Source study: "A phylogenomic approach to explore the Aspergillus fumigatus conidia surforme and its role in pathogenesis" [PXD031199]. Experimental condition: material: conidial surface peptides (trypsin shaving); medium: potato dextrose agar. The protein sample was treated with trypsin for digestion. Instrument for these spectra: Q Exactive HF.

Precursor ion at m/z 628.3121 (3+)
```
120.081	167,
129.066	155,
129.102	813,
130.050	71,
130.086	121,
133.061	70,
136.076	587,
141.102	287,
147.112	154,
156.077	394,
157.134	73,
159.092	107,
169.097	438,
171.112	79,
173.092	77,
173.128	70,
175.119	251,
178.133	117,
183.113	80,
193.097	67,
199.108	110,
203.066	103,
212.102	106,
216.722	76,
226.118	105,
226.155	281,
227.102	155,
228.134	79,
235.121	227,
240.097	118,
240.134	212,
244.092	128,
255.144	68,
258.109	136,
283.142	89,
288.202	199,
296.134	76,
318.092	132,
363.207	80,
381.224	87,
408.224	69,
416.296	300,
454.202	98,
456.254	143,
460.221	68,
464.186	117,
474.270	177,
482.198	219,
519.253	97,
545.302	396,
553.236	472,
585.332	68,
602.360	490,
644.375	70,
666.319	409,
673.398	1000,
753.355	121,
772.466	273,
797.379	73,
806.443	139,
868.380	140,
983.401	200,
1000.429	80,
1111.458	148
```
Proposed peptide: [Acetyl]-SQSHALSDDQVAGELRK
Match confidence: 99%
Molecular formula: C77H127N25O30 | Precursor mass error: -1.9 ppm | Matched intensity: 49% | Bond coverage: 13 of 16 | Stretches of unproven order: S3-H4, G13-E14, L15-R16
Fragment matches:
```
120.081	167 "?",
129.066	155 "?",
129.102	813 "y1-H2O+",
130.050	71 "b1+",
130.086	121 "y1-NH3+",
133.061	70 "?",
136.076	587 "?",
141.102	287 "?",
147.112	154 "y1+",
156.077	394 "?",
157.134	73 "?",
159.092	107 "?",
169.097	438 "?",
171.112	79 "?",
173.092	77 "?",
173.128	70 "?",
175.119	251 "?",
178.133	117 "?",
183.113	80 "?",
193.097	67 "?",
199.108	110 "?",
203.066	103 "?",
212.102	106 "?",
216.722	76 "?",
226.118	105 "?",
226.155	281 "?",
227.102	155 "?",
228.134	79 "internal-VAG",
235.121	227 "?",
240.097	118 "b2-H2O+",
240.134	212 "?",
244.092	128 "?",
255.144	68 "?",
258.109	136 "b2+",
283.142	89 "?",
288.202	199 "?",
296.134	76 "internal-SHA",
318.092	132 "internal-SDD",
363.207	80 "?",
381.224	87 "?",
408.224	69 "?",
416.296	300 "y3+",
454.202	98 "a4+",
456.254	143 "internal-GELR",
460.221	68 "?",
464.186	117 "b4-H2O+",
474.270	177 "?",
482.198	219 "b4+",
519.253	97 "?",
545.302	396 "?",
553.236	472 "b5+",
585.332	68 "y5-NH3+",
602.360	490 "y5+",
644.375	70 "?",
666.319	409 "b6+",
673.398	1000 "y6+",
753.355	121 "b7+",
772.466	273 "y7+",
797.379	73 "?",
806.443	139 "?",
868.380	140 "b8+",
983.401	200 "b9+",
1000.429	80 "?",
1111.458	148 "b10+"
```